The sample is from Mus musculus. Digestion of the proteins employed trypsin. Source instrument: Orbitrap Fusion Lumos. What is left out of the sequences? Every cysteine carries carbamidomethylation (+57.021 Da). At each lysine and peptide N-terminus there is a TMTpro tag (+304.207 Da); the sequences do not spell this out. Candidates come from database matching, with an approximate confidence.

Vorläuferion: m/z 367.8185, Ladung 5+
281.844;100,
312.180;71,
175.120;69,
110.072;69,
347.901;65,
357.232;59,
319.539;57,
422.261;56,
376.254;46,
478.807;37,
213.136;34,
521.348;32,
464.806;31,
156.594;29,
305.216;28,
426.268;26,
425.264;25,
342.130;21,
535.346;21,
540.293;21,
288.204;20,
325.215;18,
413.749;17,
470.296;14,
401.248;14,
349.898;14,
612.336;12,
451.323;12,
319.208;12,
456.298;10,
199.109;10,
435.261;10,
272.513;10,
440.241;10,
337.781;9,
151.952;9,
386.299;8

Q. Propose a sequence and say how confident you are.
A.
#1 RRPELIPEDLHR (prob. 99%)

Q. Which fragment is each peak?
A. 175.120 [y1 +R] | 312.180 [y2 +H] | 156.594 [y2++] | 425.264 [y3 +L] | 213.136 [y3++] | 540.293 [y4 +D] | 440.241 [y7++ +IPE] | 422.261 [b4++] | 281.844 [b4+++] | 478.807 [b5++ +L] | 319.539 [b5+++] | 535.346 [b6++ +I] | 357.232 [b6+++] | 413.749 [b4-NH3++] | 470.296 [b5-NH3++] | 342.130 [internal-PED] | 110.072 [imm(H)] | 305.216 [tag ion]